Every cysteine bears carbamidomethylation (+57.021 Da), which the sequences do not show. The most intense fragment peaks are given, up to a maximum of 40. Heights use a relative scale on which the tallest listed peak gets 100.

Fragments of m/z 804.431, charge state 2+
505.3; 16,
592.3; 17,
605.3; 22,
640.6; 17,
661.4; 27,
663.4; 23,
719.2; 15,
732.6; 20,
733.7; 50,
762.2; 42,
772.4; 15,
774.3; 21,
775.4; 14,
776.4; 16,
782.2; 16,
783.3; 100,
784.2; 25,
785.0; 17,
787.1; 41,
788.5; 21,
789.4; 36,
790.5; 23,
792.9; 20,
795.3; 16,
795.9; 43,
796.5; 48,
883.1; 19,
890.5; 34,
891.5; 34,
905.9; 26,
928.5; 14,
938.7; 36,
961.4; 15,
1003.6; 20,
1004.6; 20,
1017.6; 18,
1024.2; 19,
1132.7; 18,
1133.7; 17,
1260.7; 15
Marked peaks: 661.4 y6, 789.4 y7, 890.5 y8, 1003.6 y9, 1132.7 y10, 640.6 y11^2, 733.7 y12^2, 605.3 b4, 1004.6 b8, 772.4 y7-17, 795.9 prec-18^2, 790.5 y7 13C
Best candidate: [+43.0058]-VWFELTQGSITKR, probability 85% or anything else, probability 15%
Mods: carbamylation on the N-terminus
Chemical formula: C73H114N20O21
Calculated mass: 1606.8467 Da
Explained intensity: 32%
Source protein: Multimerin-2 (MMRN2, Q9H8L6)
Precursor neutral mass: 1606.847 Da
Order not shown by the fragments: S9-R13

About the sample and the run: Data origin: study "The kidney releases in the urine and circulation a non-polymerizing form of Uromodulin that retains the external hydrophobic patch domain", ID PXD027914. The sample analysed here came from Homo sapiens. Experimental condition: method: Orbitrap Fusion Lumos, trypsin digest, CID. Digestion was done with trypsin. The method of fragmentation was CID. Low-resolution MS/MS; allow 0.5 m/z on fragment masses.